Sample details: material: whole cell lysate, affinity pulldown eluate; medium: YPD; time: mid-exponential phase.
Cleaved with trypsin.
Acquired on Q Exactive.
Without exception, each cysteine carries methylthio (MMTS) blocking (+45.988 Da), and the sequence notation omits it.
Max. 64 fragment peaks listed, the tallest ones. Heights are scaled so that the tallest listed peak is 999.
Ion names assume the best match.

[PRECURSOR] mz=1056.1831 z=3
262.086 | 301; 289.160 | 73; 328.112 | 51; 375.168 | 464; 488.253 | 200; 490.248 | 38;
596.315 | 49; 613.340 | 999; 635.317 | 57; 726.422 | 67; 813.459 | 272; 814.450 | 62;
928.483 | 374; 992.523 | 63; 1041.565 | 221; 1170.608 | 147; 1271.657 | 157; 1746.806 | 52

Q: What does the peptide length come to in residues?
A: Its length is 27 residues.

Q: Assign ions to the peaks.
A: {"y(2)": 289.160, "y(5)": 613.340, "y(6)": 726.422, "y(7)": 813.459, "y(8)": 928.483, "y(9)": 1041.565, "y(10)": 1170.608, "y(11)": 1271.657, "b(2)": 262.086, "b(3)": 375.168, "b(4)": 488.253, "b(5)": 635.317, "b(8)": 992.523, "y(5)-17": 596.315, "internal PDD": 328.112}

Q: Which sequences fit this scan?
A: NM(ox)LIFPLFISDNPDDFTEIDSLPNINR
Certainty: near certain, 99%
Other contenders: none

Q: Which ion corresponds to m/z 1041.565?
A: The peak at m/z 1041.565 is assigned to y(9), which represents the last 9 residues (IDSLPNINR), charge 1+.

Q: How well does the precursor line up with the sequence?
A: The error is -1.7 ppm relative to the theoretical m/z of 1056.1849.